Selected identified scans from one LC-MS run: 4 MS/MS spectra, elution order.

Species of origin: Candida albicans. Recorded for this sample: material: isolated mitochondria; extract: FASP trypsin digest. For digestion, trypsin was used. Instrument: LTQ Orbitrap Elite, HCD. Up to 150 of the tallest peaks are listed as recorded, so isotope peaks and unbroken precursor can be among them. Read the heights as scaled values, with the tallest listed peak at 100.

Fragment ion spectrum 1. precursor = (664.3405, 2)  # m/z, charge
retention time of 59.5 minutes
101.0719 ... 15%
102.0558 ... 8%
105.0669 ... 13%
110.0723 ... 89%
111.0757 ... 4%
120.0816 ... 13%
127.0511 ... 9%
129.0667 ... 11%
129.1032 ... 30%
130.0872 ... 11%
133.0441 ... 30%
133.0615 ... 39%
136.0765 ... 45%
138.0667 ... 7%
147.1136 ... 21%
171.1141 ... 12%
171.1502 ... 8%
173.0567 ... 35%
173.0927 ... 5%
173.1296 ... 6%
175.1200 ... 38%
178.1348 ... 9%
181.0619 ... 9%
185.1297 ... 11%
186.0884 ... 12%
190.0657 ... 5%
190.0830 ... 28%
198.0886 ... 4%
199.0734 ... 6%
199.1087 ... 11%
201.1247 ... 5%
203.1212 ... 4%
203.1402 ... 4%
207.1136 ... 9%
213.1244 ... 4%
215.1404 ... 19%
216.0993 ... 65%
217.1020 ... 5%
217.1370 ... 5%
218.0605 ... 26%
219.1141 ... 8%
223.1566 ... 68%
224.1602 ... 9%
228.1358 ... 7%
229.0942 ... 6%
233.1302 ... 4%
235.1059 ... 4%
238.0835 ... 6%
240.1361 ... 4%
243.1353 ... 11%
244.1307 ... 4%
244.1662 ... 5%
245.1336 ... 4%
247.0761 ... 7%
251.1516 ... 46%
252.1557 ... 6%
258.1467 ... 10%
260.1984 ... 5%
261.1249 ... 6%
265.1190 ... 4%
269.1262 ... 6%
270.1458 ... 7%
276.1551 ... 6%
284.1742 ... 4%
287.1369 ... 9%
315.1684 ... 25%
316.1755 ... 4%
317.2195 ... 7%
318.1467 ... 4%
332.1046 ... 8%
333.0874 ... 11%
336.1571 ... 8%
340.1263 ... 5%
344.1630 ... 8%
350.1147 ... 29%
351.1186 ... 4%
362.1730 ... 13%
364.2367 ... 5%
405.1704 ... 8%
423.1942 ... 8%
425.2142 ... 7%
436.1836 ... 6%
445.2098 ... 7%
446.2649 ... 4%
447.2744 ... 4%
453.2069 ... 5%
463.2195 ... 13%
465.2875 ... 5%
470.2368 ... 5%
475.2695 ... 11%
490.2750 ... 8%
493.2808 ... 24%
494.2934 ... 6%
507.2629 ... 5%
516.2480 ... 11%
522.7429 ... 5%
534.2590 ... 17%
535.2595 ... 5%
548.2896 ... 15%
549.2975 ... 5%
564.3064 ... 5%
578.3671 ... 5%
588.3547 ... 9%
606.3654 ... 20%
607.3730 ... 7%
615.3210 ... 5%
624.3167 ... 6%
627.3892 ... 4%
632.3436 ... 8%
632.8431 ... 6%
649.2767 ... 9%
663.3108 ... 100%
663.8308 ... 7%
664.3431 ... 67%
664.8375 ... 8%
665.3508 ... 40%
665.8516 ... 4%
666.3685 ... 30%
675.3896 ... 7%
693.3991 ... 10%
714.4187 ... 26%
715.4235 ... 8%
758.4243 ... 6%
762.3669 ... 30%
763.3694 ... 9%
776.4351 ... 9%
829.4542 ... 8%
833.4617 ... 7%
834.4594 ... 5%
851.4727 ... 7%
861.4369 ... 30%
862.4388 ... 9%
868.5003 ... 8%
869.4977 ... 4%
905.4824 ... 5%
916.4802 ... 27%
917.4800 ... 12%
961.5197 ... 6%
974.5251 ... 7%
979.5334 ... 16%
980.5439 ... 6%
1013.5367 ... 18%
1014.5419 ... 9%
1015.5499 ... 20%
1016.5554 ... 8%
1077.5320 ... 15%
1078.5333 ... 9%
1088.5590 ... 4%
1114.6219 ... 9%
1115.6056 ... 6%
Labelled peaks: 147.11 is y1 +K, 276.16 is y2 +E, 1077.53 is y10, 251.15 is b2 +HI, 905.48 is b9, 129.10 is y1-H2O, 130.09 is y1-NH3, 258.15 is y2-H2O, 1013.54 is y10-CH4SO, 223.16 is a2, 632.34 is precursor-CH4SO++, 664.34 is precursor++, 102.06 is imm(E), 110.07 is imm(H), 111.08 is imm(H) iso1, 224.16 is a2 iso1, 252.16 is b2 iso1, 632.84 is precursor-CH4SO++ iso1, 1014.54 is y10-CH4SO iso1, 1078.53 is y10 iso1
Best hit: HIGDLLANAM[+15.9949]EK, 90%
Modifications: oxidation on M10 | Mass error: +4.7 ppm | Cleavages seen: 4 of 11

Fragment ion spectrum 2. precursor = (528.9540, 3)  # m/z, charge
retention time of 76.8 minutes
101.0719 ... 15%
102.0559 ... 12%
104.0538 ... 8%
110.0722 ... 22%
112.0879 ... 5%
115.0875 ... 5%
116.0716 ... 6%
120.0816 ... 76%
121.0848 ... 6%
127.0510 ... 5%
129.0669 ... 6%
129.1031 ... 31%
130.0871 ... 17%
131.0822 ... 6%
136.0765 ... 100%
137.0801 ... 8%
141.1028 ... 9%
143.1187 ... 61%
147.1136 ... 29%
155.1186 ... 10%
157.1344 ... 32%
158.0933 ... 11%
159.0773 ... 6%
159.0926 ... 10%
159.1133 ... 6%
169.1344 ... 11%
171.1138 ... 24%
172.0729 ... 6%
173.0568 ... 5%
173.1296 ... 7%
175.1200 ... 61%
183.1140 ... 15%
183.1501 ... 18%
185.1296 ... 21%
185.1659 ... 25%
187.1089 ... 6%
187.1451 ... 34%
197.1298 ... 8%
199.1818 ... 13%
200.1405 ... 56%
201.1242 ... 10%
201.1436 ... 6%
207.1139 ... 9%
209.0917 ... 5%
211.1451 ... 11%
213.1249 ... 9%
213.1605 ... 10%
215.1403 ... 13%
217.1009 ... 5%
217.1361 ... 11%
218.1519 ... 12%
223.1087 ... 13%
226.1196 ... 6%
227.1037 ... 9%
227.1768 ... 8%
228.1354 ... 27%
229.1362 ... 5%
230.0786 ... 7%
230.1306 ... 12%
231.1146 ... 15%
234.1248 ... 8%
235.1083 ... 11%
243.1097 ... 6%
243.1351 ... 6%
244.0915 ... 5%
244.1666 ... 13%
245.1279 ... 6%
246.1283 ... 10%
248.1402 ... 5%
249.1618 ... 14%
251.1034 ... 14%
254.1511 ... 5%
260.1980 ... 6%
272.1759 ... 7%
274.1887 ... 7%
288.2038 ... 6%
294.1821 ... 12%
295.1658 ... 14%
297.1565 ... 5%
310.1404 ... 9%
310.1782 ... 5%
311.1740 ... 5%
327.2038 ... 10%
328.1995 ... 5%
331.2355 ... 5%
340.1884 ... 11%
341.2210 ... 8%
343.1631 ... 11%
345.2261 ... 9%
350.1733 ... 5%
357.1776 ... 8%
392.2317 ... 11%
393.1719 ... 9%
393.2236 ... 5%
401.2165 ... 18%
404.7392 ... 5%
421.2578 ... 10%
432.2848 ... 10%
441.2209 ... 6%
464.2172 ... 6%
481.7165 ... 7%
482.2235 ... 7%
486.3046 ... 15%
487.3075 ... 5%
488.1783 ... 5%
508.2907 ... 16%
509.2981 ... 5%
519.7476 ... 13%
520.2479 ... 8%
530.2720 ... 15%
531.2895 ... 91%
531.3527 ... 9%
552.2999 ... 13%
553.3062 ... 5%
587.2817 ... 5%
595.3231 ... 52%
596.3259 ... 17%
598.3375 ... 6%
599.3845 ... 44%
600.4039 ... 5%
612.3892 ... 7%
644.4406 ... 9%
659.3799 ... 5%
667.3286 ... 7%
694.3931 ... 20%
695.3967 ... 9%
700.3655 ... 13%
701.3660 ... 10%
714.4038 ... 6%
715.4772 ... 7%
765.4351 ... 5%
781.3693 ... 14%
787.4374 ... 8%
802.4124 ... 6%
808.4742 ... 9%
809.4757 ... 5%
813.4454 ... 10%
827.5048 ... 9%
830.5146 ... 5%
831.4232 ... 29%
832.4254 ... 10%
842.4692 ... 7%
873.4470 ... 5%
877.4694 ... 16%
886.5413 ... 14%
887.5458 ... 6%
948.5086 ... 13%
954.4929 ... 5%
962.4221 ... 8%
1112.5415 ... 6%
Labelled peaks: 175.12 is y1 +R, 345.23 is y3 +VA, 508.29 is y4 +Y, 595.32 is y5 +S, 694.39 is y6 +V, 765.44 is y7 +A, 226.12 is b2 +QP, 158.09 is y1-NH3, 328.20 is y3-NH3, 209.09 is b2-NH3, 392.23 is b4-H2O, 802.41 is b8-H2O, 873.45 is b9-H2O, 101.07 is a1, 112.09 is imm(R-NH3), 136.08 is imm(Y), 137.08 is imm(Y) iso1, 509.30 is y4 iso1, 596.33 is y5 iso1, 695.40 is y6 iso1
Best hit: QPLAPPDTAVSYVAR, 90%
Modifications: none | Mass error: +5.9 ppm | Cleavages seen: 7 of 14

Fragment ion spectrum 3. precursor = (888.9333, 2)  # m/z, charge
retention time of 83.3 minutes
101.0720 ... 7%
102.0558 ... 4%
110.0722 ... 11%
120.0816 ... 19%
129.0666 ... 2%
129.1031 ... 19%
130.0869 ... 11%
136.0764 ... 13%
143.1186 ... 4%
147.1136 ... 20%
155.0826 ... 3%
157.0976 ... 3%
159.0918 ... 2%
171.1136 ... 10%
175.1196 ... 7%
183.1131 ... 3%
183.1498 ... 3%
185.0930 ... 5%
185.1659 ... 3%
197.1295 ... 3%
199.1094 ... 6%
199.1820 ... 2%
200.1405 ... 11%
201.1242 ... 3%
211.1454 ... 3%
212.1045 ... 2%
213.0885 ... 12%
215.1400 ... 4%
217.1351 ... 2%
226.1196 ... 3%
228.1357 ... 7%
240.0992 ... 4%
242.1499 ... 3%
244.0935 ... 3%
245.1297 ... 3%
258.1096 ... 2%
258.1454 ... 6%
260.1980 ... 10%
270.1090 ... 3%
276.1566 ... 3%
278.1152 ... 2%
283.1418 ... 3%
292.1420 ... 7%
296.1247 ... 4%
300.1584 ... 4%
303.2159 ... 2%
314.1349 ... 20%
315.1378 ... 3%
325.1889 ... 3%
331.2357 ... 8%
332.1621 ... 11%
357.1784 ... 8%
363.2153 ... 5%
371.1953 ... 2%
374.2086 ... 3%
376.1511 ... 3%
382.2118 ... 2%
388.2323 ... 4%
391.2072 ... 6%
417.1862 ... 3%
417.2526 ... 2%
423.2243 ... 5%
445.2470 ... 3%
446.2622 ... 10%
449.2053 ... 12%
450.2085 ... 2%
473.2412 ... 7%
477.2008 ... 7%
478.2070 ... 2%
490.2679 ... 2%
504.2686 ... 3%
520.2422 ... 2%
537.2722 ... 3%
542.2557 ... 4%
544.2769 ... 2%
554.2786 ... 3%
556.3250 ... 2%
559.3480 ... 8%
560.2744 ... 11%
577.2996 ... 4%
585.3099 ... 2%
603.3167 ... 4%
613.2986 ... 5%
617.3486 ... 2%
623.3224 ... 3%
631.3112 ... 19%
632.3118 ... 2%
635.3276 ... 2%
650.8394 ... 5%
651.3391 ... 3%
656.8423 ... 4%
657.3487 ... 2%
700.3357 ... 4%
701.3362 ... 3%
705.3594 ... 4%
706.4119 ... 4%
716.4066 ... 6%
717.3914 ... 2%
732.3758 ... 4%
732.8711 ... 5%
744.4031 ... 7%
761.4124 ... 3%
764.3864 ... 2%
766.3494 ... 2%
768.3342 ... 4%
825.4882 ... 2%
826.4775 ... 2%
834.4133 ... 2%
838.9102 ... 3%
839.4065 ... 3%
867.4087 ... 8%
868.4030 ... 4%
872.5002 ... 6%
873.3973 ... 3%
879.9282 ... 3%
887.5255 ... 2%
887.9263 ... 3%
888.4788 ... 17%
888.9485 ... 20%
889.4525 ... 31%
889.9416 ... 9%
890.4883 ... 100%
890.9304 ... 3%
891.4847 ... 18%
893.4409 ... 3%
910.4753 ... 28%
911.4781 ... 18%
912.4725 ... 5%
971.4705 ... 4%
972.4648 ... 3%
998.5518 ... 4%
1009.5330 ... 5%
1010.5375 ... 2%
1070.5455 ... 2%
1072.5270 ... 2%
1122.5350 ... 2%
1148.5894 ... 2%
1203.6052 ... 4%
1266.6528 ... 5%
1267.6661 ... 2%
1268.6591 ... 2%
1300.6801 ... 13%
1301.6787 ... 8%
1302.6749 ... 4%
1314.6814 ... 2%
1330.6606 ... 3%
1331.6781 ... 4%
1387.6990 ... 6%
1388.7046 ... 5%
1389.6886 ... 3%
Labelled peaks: 147.11 is y1 +K, 276.16 is y2 +E, 423.22 is y3 +F, 537.27 is y4 +N, 700.34 is y5 +Y, 910.48 is y7 +PL, 1009.53 is y8 +V, 1203.61 is y10 +GH, 1300.68 is y11 +P, 650.84 is y11++, 732.38 is y12++ +Y, 199.11 is b2 +TP, 314.13 is b3 +D, 477.20 is b4 +Y, 768.33 is b7 +PGH, 867.41 is b8 +V, 129.10 is y1-H2O, 130.09 is y1-NH3, 258.15 is y2-H2O, 520.24 is y4-NH3, 893.44 is y7-NH3, 296.12 is b3-H2O, 171.11 is a2, 449.21 is a4, 839.41 is a8, 879.93 is precursor-H2O++, 292.14 is int(PGH), 374.21 is int(PLY), 376.15 is int(PDY), 102.06 is imm(E), 110.07 is imm(H), 120.08 is imm(F), 136.08 is imm(Y), 315.14 is b3 iso1, 450.21 is a4 iso1, 478.21 is b4 iso1, 651.34 is y11++ iso1, 701.34 is y5 iso1, 732.87 is y12++ iso1, 911.48 is y7 iso1, 1010.54 is y8 iso1, 1301.68 is y11 iso1, 1302.67 is y11 iso2
Best hit: TPDYPGHVPLYNFEK, 90%
Modifications: none | Mass error: +0.1 ppm | Cleavages seen: 11 of 14

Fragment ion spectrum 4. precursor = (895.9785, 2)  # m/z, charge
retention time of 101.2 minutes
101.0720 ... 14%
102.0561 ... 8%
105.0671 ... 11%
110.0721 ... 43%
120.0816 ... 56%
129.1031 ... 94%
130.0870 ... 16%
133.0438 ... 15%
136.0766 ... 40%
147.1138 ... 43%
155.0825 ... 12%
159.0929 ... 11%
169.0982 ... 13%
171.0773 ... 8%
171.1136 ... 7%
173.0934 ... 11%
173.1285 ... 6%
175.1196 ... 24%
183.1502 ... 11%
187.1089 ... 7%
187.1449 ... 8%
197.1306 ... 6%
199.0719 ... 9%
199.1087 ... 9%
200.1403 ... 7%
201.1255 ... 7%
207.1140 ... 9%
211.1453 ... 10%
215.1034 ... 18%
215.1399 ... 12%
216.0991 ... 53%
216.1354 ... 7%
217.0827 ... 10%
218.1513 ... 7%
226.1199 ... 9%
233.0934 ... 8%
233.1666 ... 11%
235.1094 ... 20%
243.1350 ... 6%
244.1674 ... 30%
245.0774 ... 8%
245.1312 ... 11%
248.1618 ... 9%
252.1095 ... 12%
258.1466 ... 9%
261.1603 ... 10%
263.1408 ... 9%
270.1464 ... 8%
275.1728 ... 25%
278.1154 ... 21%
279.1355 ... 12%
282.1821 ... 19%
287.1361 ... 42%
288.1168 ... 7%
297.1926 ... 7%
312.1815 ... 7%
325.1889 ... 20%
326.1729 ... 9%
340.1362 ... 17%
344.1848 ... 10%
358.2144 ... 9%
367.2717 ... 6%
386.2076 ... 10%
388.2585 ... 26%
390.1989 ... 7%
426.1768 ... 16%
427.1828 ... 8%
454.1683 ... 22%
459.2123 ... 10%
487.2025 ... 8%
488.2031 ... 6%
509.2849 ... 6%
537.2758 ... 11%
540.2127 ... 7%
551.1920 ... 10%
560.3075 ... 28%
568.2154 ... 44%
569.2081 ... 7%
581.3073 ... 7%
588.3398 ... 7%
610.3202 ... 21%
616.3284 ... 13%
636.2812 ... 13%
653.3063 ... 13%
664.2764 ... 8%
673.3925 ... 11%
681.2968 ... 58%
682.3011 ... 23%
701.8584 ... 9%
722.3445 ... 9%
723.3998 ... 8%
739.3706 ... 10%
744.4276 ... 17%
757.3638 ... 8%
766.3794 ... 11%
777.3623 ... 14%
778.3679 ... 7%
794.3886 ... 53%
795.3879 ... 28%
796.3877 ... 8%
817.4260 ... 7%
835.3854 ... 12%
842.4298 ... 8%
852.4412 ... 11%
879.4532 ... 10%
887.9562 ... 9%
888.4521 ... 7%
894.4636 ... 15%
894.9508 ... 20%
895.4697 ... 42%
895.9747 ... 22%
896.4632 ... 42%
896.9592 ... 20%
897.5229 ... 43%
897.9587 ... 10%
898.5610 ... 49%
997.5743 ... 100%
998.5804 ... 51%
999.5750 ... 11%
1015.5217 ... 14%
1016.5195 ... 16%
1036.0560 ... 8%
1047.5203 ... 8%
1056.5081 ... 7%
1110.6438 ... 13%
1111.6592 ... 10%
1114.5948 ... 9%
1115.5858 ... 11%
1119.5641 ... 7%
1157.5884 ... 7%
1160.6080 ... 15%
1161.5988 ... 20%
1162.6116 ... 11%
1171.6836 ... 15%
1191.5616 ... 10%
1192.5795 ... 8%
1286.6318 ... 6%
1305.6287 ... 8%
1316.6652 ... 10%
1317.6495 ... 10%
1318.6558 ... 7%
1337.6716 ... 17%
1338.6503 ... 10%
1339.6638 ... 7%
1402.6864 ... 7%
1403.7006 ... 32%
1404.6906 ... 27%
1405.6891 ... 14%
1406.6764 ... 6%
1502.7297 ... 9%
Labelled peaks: 147.11 is y1 +K, 218.15 is y2 +A, 275.17 is y3 +G, 388.26 is y4 +I, 560.31 is y6 +GD, 673.39 is y7 +I, 744.43 is y8 +A, 997.57 is y11 +PGV, 454.17 is b4, 568.22 is b5 +N, 681.30 is b6 +L, 794.39 is b7 +L, 1047.52 is b10 +PGV, 616.33 is b12++ +AI, 1403.70 is b14 +GD, 129.10 is y1-H2O, 130.09 is y1-NH3, 200.14 is y2-H2O, 201.13 is y2-NH3, 258.15 is y3-NH3, 551.19 is b5-NH3, 664.28 is b6-NH3, 777.36 is b7-NH3, 426.18 is a4, 653.31 is a6, 895.97 is precursor++, 325.19 is int(PGVA), 110.07 is imm(H), 427.18 is a4 iso1, 682.30 is b6 iso1, 778.37 is b7-NH3 iso1, 795.39 is b7 iso1, 796.39 is b7 iso2, 998.58 is y11 iso1, 999.58 is y11 iso2
Best hit: DSNHNLLPGVAIGDIGAK, 99%
Modifications: none | Mass error: +5.7 ppm | Cleavages seen: 11 of 17